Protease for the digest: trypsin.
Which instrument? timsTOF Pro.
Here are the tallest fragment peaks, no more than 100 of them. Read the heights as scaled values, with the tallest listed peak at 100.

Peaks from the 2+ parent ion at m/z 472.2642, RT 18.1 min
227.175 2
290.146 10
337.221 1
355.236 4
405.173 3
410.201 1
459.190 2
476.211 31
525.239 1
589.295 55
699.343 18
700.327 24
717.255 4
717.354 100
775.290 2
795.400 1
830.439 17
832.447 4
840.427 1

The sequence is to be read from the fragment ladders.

Taking the precursor at m/z 472.2642 with its charge of 2+, we get a neutral mass of 942.514 Da.

y ladder (C-terminus first), start = water + proton (19.018):
y2 290.146: +271.128 = a gap that could be D + R
y3 405.173: +115.027 = D
y4 476.211: +71.038 = A
y5 589.295: +113.084 = L/I
y6 717.354: +128.059 = Q
y7 830.439: +113.085 = L/I
Step from the final y ion to the whole peptide (MH+): 113.08 = L/I

b-ion series, N-terminus onward, starting at 1.007 (a proton):
b2 227.175: +226.168 = tentatively L/I + L/I
b3 355.236: +128.061 = Q

The steps fix LLQLAD[271.128 Da], where a mass stands for residues that they leave open. Any L could be I.

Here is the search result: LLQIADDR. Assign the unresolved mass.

271.128 Da is DR, whose residues add up to 271.128.
Peptide mass: 942.513 Da (calculated).

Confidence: very strong
Fragment matches:
227.175 → b(2)
290.146 → y(2)
337.221 → b(3)-H2O
355.236 → b(3)
405.173 → y(3)
476.211 → y(4)
589.295 → y(5)
699.343 → y(6)-H2O
700.327 → y(6)-NH3
717.354 → y(6)
830.439 → y(7)